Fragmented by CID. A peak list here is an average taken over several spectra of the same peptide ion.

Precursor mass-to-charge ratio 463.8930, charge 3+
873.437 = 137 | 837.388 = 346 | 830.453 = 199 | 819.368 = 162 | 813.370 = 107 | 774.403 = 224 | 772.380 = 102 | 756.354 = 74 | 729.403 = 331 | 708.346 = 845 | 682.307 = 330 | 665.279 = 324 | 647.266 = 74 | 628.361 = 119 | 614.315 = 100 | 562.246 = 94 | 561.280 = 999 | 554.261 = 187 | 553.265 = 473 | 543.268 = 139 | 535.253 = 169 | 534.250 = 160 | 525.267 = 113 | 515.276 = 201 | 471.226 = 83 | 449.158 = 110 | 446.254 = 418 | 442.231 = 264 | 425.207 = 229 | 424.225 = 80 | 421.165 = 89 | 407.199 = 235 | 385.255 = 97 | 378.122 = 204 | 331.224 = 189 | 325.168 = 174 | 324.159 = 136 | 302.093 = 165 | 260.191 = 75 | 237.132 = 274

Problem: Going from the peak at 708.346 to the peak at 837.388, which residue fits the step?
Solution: Taking the difference yields 129.042, in agreement with glutamate (E), residue mass 129.043.

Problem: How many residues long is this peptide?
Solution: Number of residues: 12.

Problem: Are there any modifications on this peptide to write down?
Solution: No, nothing to report.

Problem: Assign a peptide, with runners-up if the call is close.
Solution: VHSTQEFDDALK (0.99)

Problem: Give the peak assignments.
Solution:
561.280: y5
708.346: y6
553.265: b5
446.254: y4
837.388: y7
682.307: b6
665.279: b6-17
237.132: b2
407.199: b4-18
425.207: b4
378.122: int FDD
554.261: b5+i
535.253: b5-18
302.093: int DDA
819.368: y7-18
543.268: y5-18
324.159: b3
525.267: a5
449.158: int FDDA
260.191: y2

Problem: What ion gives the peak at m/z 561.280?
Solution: The ion y5 accounts for m/z 561.280: the last 5 residues (DDALK), charge 1+.